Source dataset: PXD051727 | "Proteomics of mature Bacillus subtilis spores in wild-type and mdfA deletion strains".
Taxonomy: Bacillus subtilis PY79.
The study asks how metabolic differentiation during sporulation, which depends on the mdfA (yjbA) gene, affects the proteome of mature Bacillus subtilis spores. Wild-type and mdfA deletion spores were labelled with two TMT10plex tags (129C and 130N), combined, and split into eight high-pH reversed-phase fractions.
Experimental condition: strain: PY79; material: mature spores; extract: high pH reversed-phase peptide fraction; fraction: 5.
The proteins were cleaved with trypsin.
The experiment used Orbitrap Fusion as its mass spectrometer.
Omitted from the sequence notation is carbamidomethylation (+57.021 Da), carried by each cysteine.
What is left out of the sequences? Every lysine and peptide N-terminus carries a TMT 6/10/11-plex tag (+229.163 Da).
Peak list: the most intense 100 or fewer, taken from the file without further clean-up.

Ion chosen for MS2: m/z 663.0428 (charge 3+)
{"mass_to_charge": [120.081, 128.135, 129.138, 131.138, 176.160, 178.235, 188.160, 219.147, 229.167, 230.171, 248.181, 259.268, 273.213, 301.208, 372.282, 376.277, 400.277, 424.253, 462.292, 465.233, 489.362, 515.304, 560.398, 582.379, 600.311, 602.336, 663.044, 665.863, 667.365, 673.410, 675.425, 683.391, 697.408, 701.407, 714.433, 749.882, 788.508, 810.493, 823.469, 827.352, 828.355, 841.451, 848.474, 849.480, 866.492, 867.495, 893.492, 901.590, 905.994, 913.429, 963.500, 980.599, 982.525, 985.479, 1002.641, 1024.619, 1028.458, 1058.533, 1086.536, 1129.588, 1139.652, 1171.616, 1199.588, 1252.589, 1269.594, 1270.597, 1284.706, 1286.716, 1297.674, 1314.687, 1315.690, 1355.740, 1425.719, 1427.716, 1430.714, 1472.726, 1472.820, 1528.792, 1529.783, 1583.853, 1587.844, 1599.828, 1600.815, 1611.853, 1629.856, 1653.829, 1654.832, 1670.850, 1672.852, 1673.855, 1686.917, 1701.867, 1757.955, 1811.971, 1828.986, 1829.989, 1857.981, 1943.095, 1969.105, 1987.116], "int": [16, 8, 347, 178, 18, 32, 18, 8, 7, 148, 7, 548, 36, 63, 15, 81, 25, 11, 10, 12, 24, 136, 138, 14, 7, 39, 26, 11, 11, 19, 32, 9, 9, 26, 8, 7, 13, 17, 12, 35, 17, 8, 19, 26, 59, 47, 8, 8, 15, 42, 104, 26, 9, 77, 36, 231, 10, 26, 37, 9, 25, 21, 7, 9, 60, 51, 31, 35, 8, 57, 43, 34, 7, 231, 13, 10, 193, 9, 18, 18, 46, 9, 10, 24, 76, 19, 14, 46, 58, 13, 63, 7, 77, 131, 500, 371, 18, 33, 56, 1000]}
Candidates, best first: {"AVDSVFDTILDALK with a sodium ion in place of a proton (+21.982 Da) (unlocalised)": "fairly high, 90%"}
From protein: DNA-binding protein HU 1 (hbs, P08821)
Protein positions: 24-37
Species: Bacillus subtilis
Observed mass: 1986.107 Da
Assigned peaks:
- immonium F, 120.081
- tag reporter, 128.135
- tag reporter, 129.138
- tag reporter, 131.138
- intact tag, 230.171
- a1, 273.213
- b1, 301.208
- a2, 372.282
- y1, 376.277
- b2, 400.277
- int. D(+21.98)TIL, 465.233
- y2, 489.362
- b3, 515.304
- y3, 560.398
- b4, 602.336
- precursor^3, 663.044
- a5, 673.410
- y4, 675.425
- b5-H2O, 683.391
- b5, 701.407
- y5, 788.508
- b6, 848.474
- y6, 901.590
- b7, 985.479
- y7, 1002.641
- a8, 1058.533
- b8, 1086.536
- y8, 1139.652
- y9, 1286.716
- b11, 1427.716
- y11, 1472.820
- a13, 1583.853
- y12, 1587.844
- b13, 1611.853
- y13, 1686.917
- precursor, 1987.116